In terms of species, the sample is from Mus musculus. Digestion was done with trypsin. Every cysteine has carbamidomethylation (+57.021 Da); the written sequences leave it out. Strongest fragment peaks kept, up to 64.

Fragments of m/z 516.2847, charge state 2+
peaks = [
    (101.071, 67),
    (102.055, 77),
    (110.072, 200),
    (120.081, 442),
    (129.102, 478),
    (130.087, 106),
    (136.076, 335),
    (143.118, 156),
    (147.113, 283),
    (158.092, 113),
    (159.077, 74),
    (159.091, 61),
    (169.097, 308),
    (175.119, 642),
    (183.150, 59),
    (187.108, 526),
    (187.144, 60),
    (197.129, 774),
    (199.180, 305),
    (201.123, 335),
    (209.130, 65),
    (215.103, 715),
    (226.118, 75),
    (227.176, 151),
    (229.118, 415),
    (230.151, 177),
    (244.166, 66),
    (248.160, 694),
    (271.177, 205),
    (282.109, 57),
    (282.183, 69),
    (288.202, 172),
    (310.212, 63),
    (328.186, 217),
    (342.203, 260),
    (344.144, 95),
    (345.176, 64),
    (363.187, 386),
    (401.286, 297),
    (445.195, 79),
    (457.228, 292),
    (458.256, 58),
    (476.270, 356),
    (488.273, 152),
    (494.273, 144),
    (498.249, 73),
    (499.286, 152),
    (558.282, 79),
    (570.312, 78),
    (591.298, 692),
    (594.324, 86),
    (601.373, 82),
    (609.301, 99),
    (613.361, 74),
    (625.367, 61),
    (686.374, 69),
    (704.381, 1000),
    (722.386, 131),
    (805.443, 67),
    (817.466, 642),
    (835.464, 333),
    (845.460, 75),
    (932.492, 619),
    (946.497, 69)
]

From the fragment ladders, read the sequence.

Precursor (2+) at m/z 516.2847: neutral mass 1030.555 Da.

y series from the C-terminal end, starting value H2O + H+ (19.018):
y1 147.113: +128.095 = K
y2 248.160: +101.047 = T
y3 363.187: +115.027 = D
y4 476.270: +113.083 = L/I
y5 591.298: +115.028 = D
y6 704.381: +113.083 = L/I
y7 817.466: +113.085 = L/I
y8 932.492: +115.026 = D
Remainder from the last y ion to MH+: 99.07 = V

b series, reading in from the N-terminus, initial value a proton (1.007):
b2 215.103: +214.096 = maybe D + V; order not shown
b3 328.186: +113.083 = L/I

The match is the peptide VDILDIDTK. Its calculated mass is 1030.555 Da. The masses do not tell L from I, so that choice is not read from the ladders.

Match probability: 99%
Peak annotations: y1-18 (129.102) | y1-17 (130.087) | y1 (147.113) | a2 (187.108) | IL-28 internal (199.180) | DI-28 internal (201.123) | b2 (215.103) | IL internal (227.176) | DI internal (229.118) | y2-18 (230.151) | y2 (248.160) | b3 (328.186) | DIL internal (342.203) | DID internal (344.144) | y3-18 (345.176) | y3 (363.187) | DIDT internal (445.195) | DILD internal (457.228) | y4-18 (458.256) | y4 (476.270) | y5 (591.298) | y6-18 (686.374) | y6 (704.381) | y7 (817.466) | y8 (932.492)